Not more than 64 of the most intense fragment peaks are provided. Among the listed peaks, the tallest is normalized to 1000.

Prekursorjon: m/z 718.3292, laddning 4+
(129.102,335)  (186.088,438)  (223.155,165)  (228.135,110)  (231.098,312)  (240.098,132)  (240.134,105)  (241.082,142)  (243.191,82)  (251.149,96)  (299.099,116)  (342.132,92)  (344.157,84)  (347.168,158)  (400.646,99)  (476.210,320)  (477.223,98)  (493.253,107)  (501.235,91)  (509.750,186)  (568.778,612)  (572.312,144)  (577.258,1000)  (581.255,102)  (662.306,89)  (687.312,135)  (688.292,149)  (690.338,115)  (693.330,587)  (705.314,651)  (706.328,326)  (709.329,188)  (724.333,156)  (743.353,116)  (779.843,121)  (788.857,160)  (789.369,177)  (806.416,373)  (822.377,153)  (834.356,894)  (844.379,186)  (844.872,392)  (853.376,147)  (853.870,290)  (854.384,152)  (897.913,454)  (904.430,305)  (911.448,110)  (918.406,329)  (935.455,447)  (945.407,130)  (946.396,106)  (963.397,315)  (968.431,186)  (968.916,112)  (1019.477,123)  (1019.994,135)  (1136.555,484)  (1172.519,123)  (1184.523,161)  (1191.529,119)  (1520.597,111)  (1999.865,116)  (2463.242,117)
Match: LNQHAELETEEEEKNLEEQTERN(deam)G
Certainty: 0.99
Chemical formula: C116H184N34O51 | Share of listed intensity explained: 54% | Bonds covered: 15 of 23 | Organism: Homo sapiens | Measured neutral mass: 2869.288 Da | Order not shown by the fragments: L1-N2, Q3-H4, A5-E6, T9-E10, E13-N15, R22-G24
Labelled peaks: b2 at 228.135, int ET at 231.098, y6-H2O^2 at 344.157, y3 at 347.168, y4 at 476.210, b4 at 493.253, b9-H2O^2 at 509.750, y5 at 577.258, y6-H2O at 687.312, y6-NH3 at 688.292, b6 at 693.330, y6 at 705.314, y12^2 at 724.333, y13-H2O^2 at 779.843, y13^2 at 788.857, b7 at 806.416, y7 at 834.356, y14-H2O^2 at 844.379, y14-NH3^2 at 844.872, y14^2 at 853.376, b15^2 at 897.913, b8 at 935.455, y8 at 963.397, y16^2 at 968.431, b9-NH3 at 1019.477, y10-H2O at 1172.519

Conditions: The analysed material came from Homo sapiens. Fragmented using HCD.